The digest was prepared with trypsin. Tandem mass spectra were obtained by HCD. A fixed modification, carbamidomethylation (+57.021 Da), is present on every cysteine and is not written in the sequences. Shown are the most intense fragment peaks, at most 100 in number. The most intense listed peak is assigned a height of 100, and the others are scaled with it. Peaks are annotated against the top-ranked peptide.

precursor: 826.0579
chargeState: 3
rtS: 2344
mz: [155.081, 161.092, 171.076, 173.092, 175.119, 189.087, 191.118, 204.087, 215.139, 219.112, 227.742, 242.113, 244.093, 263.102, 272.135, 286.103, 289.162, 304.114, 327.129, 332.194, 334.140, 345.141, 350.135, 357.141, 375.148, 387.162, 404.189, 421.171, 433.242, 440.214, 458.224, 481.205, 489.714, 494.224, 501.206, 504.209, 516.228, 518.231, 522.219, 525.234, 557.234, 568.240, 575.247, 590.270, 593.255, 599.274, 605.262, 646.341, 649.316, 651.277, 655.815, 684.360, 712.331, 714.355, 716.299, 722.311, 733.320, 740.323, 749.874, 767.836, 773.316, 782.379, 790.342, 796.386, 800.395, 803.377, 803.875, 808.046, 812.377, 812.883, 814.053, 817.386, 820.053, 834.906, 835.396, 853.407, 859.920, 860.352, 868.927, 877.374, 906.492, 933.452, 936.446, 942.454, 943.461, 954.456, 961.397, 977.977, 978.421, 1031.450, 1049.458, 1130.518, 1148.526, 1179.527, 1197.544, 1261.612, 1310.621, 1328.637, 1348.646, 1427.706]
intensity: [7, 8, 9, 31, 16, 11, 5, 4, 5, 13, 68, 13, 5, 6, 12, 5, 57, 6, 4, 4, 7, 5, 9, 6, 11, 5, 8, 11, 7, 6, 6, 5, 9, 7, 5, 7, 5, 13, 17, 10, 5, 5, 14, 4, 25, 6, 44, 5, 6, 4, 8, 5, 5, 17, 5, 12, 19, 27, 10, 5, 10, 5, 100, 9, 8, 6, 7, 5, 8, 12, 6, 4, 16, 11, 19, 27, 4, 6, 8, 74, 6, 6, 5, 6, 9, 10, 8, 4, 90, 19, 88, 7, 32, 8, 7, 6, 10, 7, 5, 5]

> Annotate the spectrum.
175.119 y1 +R | 289.162 y2 +N | 404.189 y3 +D | 518.231 y4 +N | 605.262 y5 +S | 733.320 y6 +Q | 790.342 y7 +G | 877.374 y8 +S | 978.421 y9 +T | 489.714 y9^2 | 1049.458 y10 +A | 525.234 y10^2 | 1148.526 y11 +V | 1261.612 y12 +L | 1348.646 y13 +S | 812.377 y16^2 +TSS | 868.927 y17^2 +I | 942.454 y18^2 +F | 977.977 y19^2 +A | 173.092 b2 +AT | 375.148 b4 +SD | 522.219 b5 +F | 593.255 b6 +A | 740.323 b7 +F | 853.407 b8 +I | 954.456 b9 +T | 1328.637 b13 | 1427.706 b14 +V | 272.135 y2-NH3 | 387.162 y3-NH3 | 501.206 y4-NH3 | 716.299 y6-NH3 | 773.316 y7-NH3 | 860.352 y8-NH3 | 961.397 y9-NH3 | 481.205 y9-NH3^2 | 1031.450 y10-H2O | 516.228 y10-H2O^2 | 1130.518 y11-H2O | 803.377 y16-H2O^2 | 803.875 y16-NH3^2 | 859.920 y17-H2O^2 | 933.452 y18-H2O^2 | 155.081 b2-H2O | 242.113 b3-H2O | 357.141 b4-H2O | 504.209 b5-H2O | 575.247 b6-H2O | 722.311 b7-H2O | 835.396 b8-H2O | 936.446 b9-H2O | 1197.544 b12-H2O | 1310.621 b13-H2O | 494.224 a5 | 712.331 a7 | 820.053 p-H2O^3 | 161.092 int(TS-CO) | 171.076 int(TS-H2O) | 189.087 int(TS) | 191.118 int(FA-CO) | 215.139 int(IT) | 219.112 int(FA) | 263.102 int(DF) | 286.103 int(TSD-H2O) | 304.114 int(TSD) | 332.194 int(AFI) | 334.140 int(DFA) | 350.135 int(SDF) | 421.171 int(SDFA) | 433.242 int(AFIT) | 812.883 y16^2+i

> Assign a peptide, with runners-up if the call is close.
ATSDFAFITSSSLVATSGQSNDNR
Chance of being right: 0.99

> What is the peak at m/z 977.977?
The ion y19^2 accounts for m/z 977.977: the last 19 residues (AFITSSSLVATSGQSNDNR), charge 2+.

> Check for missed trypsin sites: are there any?
No.

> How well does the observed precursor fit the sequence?
Against the calculated m/z of 826.0577, the error is +0.2 ppm.

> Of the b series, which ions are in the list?
b2, b4, b5, b6, b7, b8, b9, b13 and b14.